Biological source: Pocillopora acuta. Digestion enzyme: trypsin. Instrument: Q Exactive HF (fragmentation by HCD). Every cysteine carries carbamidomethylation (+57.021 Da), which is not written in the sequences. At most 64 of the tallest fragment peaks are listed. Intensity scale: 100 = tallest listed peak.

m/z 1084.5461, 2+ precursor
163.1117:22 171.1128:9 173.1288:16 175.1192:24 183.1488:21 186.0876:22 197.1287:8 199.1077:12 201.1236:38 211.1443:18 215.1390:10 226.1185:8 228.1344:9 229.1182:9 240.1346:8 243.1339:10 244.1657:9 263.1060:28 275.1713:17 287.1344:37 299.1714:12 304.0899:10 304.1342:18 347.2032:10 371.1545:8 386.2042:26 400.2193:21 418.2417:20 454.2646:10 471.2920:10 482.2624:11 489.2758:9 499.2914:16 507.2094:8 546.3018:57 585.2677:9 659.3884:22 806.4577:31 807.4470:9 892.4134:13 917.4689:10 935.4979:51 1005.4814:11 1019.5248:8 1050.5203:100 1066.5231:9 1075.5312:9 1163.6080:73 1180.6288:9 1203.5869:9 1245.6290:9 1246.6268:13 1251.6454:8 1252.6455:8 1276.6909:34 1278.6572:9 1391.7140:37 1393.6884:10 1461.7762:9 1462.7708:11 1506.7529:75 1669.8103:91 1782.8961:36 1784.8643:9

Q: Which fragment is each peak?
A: 171.1128 = internal-IG; 173.1288 = a2; 175.1192 = y1; 186.0876 = internal-GQ; 201.1236 = b2; 229.1182 = internal-DL; 240.1346 = b3-H2O; 287.1344 = internal-TGQ; 299.1714 = internal-GQL; 347.2032 = y3; 386.2042 = b4; 400.2193 = internal-TGQL; 418.2417 = y4; 471.2920 = a5; 482.2624 = b5-NH3; 489.2758 = y5; 499.2914 = b5; 507.2094 = internal-LYDD; 546.3018 = y6; 659.3884 = y7; 806.4577 = y8; 892.4134 = b8; 935.4979 = y9; 1005.4814 = b9; 1050.5203 = y10; 1075.5312 = precursor-H2O^2; 1163.6080 = y11; 1276.6909 = y12; 1391.7140 = y13; 1506.7529 = y14; 1669.8103 = y15; 1782.8961 = y16

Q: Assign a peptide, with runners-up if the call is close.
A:
- VTGQLYDDLIDEFIGAATAR [99%]

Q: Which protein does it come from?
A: Malic enzyme (pdam_00007308, A0A3M6V1K2, Pocillopora damicornis), residues 216 to 235; number of other genes with the same peptide: 1.